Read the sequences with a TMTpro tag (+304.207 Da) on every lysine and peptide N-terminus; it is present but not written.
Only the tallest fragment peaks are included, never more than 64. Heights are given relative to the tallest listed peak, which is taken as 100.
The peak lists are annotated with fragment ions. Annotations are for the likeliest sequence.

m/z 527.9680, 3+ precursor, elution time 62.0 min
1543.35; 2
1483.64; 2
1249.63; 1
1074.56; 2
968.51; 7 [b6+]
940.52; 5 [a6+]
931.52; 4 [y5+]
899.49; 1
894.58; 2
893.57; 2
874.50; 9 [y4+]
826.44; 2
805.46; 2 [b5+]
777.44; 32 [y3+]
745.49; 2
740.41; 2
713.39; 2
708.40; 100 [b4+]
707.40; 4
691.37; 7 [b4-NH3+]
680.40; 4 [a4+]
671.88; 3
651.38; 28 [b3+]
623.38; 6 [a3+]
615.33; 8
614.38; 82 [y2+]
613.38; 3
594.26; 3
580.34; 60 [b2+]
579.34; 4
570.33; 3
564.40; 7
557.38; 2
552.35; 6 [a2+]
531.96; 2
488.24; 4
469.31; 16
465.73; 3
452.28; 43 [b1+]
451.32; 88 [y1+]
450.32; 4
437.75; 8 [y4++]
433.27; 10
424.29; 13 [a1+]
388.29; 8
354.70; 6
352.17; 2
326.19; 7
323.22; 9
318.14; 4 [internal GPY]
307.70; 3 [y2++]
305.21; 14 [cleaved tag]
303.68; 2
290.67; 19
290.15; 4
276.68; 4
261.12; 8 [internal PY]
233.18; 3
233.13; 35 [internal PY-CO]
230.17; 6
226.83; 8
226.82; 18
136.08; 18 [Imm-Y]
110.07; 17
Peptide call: FQAGPYYK
Certainty: confident
Elemental formula: C64[13C]14H114N12[15N]4O18
Calculated mass: 1580.8848 Da
Mass error: -1.7 ppm
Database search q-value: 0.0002
Protein match: Fibronectin type-III domain-containing protein (Bd1117, Q6MNW3)
Location: 401-408

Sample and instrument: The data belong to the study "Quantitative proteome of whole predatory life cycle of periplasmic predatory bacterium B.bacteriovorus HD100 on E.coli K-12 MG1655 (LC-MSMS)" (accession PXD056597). organism=Bdellovibrio bacteriovorus HD100. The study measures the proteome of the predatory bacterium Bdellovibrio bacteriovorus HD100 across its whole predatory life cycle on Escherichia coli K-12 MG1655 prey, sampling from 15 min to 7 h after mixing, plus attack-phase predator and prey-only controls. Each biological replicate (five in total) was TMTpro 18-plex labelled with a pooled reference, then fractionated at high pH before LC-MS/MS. Conditions of this sample: strain: HD100 and K-12 MG1655; material: cell pellet; genotype: wild type; medium: Ca/HEPES buffer. For digestion, trypsin was used. MS/MS acquired on Orbitrap Fusion Lumos.